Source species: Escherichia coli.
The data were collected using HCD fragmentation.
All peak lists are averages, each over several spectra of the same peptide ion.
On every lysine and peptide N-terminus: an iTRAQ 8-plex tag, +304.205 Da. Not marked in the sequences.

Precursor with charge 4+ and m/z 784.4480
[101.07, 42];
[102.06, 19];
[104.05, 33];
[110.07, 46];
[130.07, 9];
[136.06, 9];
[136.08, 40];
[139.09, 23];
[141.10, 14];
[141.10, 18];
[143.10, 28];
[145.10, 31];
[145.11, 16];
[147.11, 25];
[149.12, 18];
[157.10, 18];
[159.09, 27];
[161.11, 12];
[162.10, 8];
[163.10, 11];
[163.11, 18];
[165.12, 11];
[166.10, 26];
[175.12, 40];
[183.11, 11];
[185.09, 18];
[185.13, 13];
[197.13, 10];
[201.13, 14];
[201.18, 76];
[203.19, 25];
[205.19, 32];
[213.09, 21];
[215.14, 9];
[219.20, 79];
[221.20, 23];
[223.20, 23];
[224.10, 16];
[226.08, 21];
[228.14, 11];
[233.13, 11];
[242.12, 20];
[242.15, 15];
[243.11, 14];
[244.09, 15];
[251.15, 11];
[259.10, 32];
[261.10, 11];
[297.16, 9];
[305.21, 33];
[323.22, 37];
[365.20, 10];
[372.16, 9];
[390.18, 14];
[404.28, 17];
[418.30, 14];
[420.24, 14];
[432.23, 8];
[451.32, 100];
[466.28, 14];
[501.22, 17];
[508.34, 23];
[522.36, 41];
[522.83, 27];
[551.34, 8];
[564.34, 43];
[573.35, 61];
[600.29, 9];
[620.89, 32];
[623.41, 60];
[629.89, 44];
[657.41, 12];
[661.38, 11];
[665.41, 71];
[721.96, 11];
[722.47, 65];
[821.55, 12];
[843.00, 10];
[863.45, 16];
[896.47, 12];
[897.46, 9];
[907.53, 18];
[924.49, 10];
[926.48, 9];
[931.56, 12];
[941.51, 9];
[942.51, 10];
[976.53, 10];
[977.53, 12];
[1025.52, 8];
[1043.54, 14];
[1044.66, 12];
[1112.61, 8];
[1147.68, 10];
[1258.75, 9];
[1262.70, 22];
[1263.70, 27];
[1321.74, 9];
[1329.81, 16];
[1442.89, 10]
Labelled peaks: y1 +K = 451.32, y2 +A = 522.36, y3 +T = 623.41, y4 +V = 722.47, y5 +V = 821.55, y10 = 1321.74, y10^2+ = 661.38, b5 = 931.56, b5^2+ = 466.28, b6 +L = 1044.66, b6^2+ = 522.83, b7^2+ +T = 573.35, b8^2+ +L = 629.89, b9 +A = 1329.81, b9^2+ = 665.41, b10 +L = 1442.89, b10^2+ = 721.96, b12^2+ +QN = 843.00, b13^2+ +E = 907.53, b7-H2O^2+ = 564.34, b8-H2O^2+ = 620.89, int. PSG-H2O = 224.10, int. PSG = 242.12, int. QNE = 372.16, int. PSGMQ = 501.22, int. PSGMQV = 600.29, Q immonium = 101.07, E immonium = 102.06, M immonium = 104.05, tag ion = 305.21
What it could be:
1) RIEEVLTLALQNEPSGMQVVTAK [0.99]
Formula: C123[13C]14H236N36[15N]2O42S | Theoretical neutral mass: 3133.7630 Da | Explained intensity: 40% | Backbone bonds with an ion: 13 of 22 | Taxon: Escherichia coli